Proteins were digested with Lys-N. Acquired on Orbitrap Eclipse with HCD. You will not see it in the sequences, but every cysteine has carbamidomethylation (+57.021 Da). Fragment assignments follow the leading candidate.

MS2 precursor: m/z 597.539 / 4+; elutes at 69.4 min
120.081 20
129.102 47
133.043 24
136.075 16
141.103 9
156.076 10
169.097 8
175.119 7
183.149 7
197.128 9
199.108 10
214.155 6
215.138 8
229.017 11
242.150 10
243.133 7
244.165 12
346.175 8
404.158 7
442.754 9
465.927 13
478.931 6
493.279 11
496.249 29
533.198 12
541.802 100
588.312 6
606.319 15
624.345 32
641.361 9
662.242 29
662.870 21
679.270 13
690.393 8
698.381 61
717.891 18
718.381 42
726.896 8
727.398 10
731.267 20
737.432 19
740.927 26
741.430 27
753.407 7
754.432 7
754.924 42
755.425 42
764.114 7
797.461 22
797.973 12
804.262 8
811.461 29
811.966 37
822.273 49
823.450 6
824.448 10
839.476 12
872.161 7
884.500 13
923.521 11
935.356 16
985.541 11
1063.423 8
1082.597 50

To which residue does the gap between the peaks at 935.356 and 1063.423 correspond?
A gap of 128.067 fits glutamine (Q), residue mass 128.059.

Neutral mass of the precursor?
By the relation M = (m/z − 1.00728) × 4, M is 2386.127 Da.

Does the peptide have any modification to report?
No modifications to list.

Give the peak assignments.
- 175.119: y1 +R
- 496.249: y4 +GYT
- 624.345: y5 +K
- 737.432: y6 +I
- 884.500: y7 +F
- 442.754: y7^2
- 985.541: y8 +T
- 493.279: y8^2
- 1082.597: y9 +P
- 541.802: y9^2
- 606.319: y10^2 +E
- 662.870: y11^2 +L
- 726.896: y12^2 +Q
- 404.158: b3 +KDC
- 533.198: b4 +E
- 662.242: b5 +E
- 822.273: b6 +C
- 935.356: b7 +I
- 1063.423: b8 +Q
- 717.891: y12-H2O^2
- 718.381: y12-NH3^2
- 804.262: b6-H2O
- 199.108: internal PT
- 214.155: internal IQ-CO
- 215.138: internal LE-CO
- 242.150: internal IQ
- 243.133: internal LE
- 346.175: internal PTF
- 120.081: F immonium
- 133.043: C(cam) immonium
- 136.075: Y immonium
- 727.398: y12^2+i

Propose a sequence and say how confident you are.
KDCEECIQLEPTFIKGYTR (confident)

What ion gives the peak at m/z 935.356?
The peak at m/z 935.356 is the ion b7, which here means the first 7 residues (KDCEECI), charge 1+.